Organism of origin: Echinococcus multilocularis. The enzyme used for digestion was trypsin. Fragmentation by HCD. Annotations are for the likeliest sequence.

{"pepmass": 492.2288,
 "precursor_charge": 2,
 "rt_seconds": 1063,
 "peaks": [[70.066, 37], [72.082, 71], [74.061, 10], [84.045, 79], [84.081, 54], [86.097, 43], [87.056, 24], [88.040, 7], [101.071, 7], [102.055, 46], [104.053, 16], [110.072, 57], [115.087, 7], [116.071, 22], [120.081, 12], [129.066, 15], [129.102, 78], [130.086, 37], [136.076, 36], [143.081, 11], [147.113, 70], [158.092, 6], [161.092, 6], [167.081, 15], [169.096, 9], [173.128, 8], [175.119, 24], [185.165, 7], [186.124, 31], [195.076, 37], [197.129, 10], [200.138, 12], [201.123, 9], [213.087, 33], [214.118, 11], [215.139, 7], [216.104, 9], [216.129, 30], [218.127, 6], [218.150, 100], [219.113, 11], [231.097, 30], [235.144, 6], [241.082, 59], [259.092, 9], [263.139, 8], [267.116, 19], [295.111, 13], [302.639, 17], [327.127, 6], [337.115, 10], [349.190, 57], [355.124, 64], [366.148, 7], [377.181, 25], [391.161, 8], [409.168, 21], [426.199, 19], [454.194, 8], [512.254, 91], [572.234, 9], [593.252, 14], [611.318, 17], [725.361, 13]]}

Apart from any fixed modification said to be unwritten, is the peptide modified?
No modification to report.

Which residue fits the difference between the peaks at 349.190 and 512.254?
The gap amounts to 163.064; the matching residue is tyrosine (Y) at residue mass 163.063.

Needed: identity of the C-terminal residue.
Lysine, written K.

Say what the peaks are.
147.11 -> y1 | 218.15 -> y2 | 349.19 -> y3 | 512.25 -> y4 | 611.32 -> y5 | 725.36 -> y6 | 259.09 -> b2 | 129.10 -> y1-H2O | 130.09 -> y1-NH3 | 200.14 -> y2-H2O | 201.12 -> y2-NH3 | 241.08 -> b2-H2O | 355.12 -> b3-H2O | 454.19 -> b4-H2O | 102.06 -> a1 | 231.10 -> a2 | 186.12 -> internal NV-CO | 214.12 -> internal NV | 235.14 -> internal VY-CO | 263.14 -> internal VY | 267.12 -> internal YM-CO | 295.11 -> internal YM | 366.15 -> internal YMA | 377.18 -> internal NVY | 72.08 -> immonium V | 84.05 -> immonium E-H2O | 84.08 -> immonium K-NH3 | 87.06 -> immonium N | 104.05 -> immonium M | 136.08 -> immonium Y

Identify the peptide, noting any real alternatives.
EENVYMAK
How sure: 0.99